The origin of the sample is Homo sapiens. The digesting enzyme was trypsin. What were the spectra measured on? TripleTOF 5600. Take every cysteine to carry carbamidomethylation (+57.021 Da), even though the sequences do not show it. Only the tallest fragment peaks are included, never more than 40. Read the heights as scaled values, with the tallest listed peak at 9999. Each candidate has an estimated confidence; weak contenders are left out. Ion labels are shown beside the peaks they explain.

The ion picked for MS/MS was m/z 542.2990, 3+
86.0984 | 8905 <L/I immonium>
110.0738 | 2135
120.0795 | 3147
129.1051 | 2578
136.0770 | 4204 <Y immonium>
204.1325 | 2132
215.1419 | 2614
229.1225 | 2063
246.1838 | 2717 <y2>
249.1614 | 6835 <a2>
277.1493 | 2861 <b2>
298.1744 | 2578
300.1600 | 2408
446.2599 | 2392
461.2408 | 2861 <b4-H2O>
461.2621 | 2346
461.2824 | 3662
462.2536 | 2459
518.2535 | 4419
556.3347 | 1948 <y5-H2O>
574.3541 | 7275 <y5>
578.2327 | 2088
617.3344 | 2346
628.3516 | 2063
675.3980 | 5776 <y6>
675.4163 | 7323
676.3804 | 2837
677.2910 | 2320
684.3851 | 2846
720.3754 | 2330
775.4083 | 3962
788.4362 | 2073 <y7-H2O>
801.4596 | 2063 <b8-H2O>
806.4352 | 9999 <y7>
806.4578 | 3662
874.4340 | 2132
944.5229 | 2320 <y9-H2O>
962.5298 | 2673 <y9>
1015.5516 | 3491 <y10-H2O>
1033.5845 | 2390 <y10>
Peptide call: YITTIAGVMTLSQVK
Confidence: secure, 99%
Competing matches: n/a
Mods: none | Molecular formula: C73H125N17O22S | Explained intensity: 50% | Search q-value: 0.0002 | Source protein: Tumor necrosis factor receptor superfamily member 6 (FAS, P25445) | Position in protein: 232-246 | Order not fixed by the main ion series: Y1-I2, T3-I5, G7-V8, L11-Q13, V14-K15